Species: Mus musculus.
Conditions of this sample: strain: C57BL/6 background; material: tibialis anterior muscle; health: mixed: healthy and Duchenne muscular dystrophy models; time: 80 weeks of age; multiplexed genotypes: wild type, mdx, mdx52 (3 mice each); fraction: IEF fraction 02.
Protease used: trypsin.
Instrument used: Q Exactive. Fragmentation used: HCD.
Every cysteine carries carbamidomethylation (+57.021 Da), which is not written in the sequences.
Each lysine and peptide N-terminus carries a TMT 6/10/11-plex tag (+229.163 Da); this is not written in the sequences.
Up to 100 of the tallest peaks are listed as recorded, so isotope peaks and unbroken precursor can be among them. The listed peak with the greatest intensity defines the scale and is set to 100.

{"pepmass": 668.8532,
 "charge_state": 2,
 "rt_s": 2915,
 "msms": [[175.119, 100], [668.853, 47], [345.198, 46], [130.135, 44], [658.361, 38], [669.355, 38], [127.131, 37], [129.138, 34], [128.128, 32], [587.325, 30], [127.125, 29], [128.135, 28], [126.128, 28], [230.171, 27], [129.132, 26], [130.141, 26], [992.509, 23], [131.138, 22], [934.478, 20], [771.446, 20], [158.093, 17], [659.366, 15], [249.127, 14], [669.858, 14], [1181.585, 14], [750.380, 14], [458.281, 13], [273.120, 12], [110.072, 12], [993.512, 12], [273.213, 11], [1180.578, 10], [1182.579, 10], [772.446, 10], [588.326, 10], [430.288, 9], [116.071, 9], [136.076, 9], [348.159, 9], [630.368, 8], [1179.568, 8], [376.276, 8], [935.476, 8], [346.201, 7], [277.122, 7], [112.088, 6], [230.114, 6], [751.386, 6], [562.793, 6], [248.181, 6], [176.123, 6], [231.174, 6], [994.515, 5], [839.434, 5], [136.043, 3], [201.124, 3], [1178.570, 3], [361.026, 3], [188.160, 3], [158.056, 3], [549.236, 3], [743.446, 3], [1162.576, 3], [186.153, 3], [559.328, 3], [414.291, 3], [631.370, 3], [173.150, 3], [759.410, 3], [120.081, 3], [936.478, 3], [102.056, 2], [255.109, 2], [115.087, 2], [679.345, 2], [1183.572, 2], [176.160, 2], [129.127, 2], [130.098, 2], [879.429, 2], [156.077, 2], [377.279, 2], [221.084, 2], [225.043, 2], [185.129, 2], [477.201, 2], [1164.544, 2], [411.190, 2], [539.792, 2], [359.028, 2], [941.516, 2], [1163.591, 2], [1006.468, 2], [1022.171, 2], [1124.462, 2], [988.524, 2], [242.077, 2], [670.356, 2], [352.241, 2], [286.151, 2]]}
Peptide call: DLEALM[Dioxidation]LDR
Probability correct: 0.90
Modified residues: dioxidation on M6 | Molecular formula: C53[13C]4H98N13[15N]O20S | Calculated monoisotopic mass: 1335.6907 Da | Error: +0.9 ppm | Share of listed intensity explained: 83% | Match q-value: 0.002 | Source protein: Phosphoglucomutase-1 (Pgm1, Q9D0F9) | Protein positions: 444-452 | Organism: Mus musculus | Neutral mass: 1335.692 Da
Peak identities: 175.119 (y1); 668.853 (p++); 345.198 (b1); 130.135 (reporter ion); 658.361 (b4); 669.355 (p++ isotope); 127.131 (reporter ion); 129.138 (reporter ion); 128.128 (reporter ion); 587.325 (b3); 127.125 (reporter ion); 128.135 (reporter ion); 126.128 (reporter ion); 230.171 (cleaved tag); 129.132 (reporter ion); 130.141 (reporter ion); 992.509 (y8); 131.138 (reporter ion); 934.478 (b6); 771.446 (b5); 158.093 (y1-NH3); 659.366 (b4 isotope); 249.127 (int. LM[Dioxidation]-CO); 669.858 (p++ 2nd isotope); 750.380 (y6); 458.281 (b2); 273.120 (y2-NH3); 993.512 (y8 isotope); 772.446 (b5 isotope); 588.326 (b3 isotope); 430.288 (a2); 348.159 (int. ALM[Dioxidation]); 630.368 (a4); 935.476 (b6 isotope); 346.201 (b1 isotope); 277.122 (int. LM[Dioxidation]); 112.088 (immonium R-NH3); 751.386 (y6 isotope); 176.123 (y1 isotope); 231.174 (cleaved tag isotope); 994.515 (y8 2nd isotope); 549.236 (y4-NH3); 743.446 (a5); 559.328 (a3); 631.370 (a4 isotope); 936.478 (b6 2nd isotope); 102.056 (immonium E); 679.345 (y5); 129.127 (reporter ion); 879.429 (y7); 185.129 (int. AL); 477.201 (int. EALM[Dioxidation]); 670.356 (p++ 3rd isotope)